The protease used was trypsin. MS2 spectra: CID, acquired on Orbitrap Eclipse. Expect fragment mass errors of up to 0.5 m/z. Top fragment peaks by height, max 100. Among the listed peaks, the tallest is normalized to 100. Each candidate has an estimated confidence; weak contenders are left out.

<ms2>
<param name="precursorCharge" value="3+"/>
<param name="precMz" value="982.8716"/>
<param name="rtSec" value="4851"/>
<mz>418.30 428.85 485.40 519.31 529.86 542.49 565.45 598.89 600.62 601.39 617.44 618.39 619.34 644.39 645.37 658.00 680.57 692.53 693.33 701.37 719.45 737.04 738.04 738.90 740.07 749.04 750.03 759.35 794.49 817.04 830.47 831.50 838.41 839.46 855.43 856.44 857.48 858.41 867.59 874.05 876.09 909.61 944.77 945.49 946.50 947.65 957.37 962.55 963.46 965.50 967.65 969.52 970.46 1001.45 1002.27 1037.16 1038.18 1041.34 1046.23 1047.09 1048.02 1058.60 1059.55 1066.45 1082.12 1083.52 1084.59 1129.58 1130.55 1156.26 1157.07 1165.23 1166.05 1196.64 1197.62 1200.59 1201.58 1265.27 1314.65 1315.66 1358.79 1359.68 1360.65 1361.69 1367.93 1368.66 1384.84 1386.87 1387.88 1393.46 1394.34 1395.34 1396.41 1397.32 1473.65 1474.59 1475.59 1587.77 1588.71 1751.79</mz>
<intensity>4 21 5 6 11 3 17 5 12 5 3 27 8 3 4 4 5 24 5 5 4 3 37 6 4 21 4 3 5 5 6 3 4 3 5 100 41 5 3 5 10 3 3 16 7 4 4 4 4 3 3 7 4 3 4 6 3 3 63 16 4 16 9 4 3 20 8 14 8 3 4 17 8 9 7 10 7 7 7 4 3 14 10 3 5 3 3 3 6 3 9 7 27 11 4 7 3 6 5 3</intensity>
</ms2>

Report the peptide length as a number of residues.
Length: 21 residues.

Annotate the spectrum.
418.30  b(1)
428.85  y(5)^2
519.31  b(2)
529.86  b(7)^2
565.45  b(8)^2
618.39  b(3)
619.34  b(3) iso1
645.37  y(3)
737.04  y(10)^2
738.04  b(11)^2
759.35  y(4)
794.49  b(12)^2
817.04  y(11)^2
830.47  b(5)
831.50  b(5) iso1
838.41  y(5)-18
856.44  y(5)
857.48  y(5) iso1
874.05  y(12)^2
876.09  b(13)^2
909.61  y(13)^2
945.49  b(6)
946.50  b(6) iso1
969.52  y(6)
970.46  y(6) iso1
1001.45  y(15)^2
1046.23  b(16)^2
1058.60  b(7)
1059.55  b(7) iso1
1083.52  y(7)
1084.59  y(7) iso1
1129.58  b(8)
1130.55  b(8) iso1
1165.23  y(18)^2
1196.64  y(8)
1197.62  y(8) iso1
1200.59  b(9)
1201.58  b(9) iso1
1265.27  y(20)^2
1314.65  b(10)
1315.66  b(10) iso1
1359.68  y(9)
1360.65  y(9) iso1
1396.41  b(20)^2
1587.77  b(12)
1588.71  b(12) iso1

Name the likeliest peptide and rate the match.
[+304.2071]-LTVPDDIAANC[+57.0215]IYLNIPNK[+304.2071]GH [confident]

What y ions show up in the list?
y3, y4, y5, y6, y7, y8, y9, y10, y11, y12, y13, y15, y18 and y20.

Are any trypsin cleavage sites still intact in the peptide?
Yes: after K19 (1 in all).

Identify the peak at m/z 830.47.
mz=830.47; ion=b(5); description=the first 5 residues (LTVPD), charge 1+

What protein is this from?
N(G),N(G)-dimethylarginine dimethylaminohydrolase 1 (DDAH1, O94760), residues 212 to 232.